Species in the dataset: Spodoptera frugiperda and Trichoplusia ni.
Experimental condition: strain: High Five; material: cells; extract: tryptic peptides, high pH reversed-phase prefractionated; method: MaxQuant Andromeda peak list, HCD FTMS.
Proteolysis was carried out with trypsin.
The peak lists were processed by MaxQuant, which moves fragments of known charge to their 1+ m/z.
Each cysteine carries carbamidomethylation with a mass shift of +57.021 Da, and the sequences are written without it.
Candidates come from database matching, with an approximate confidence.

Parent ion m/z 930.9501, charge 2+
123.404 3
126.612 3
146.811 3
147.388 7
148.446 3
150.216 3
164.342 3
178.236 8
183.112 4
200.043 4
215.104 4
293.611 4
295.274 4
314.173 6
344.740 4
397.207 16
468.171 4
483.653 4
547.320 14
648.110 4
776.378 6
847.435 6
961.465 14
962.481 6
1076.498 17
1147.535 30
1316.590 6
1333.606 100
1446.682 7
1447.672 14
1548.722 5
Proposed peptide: VDVTIGEADNANDTSALR
How sure: 0.99
Mods: none
Calculated mass: 1859.8861 Da
Matched intensity: 72%
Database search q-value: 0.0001
Residues whose order the peaks leave open: V1-D2, G6-E7, N12-D13, T14-R18
Peak assignments:
123.404 3 n/a
126.612 3 n/a
146.811 3 n/a
147.388 7 n/a
148.446 3 n/a
150.216 3 n/a
164.342 3 n/a
178.236 8 n/a
183.112 4 n/a
200.043 4 n/a
215.104 4 b2
293.611 4 n/a
295.274 4 n/a
314.173 6 b3
344.740 4 n/a
397.207 16 b4-H2O
468.171 4 n/a
483.653 4 n/a
547.320 14 y5
648.110 4 n/a
776.378 6 y7
847.435 6 y8
961.465 14 y9
962.481 6 n/a
1076.498 17 y10
1147.535 30 y11
1316.590 6 y13-NH3
1333.606 100 y13
1446.682 7 y14
1447.672 14 n/a
1548.722 5 n/a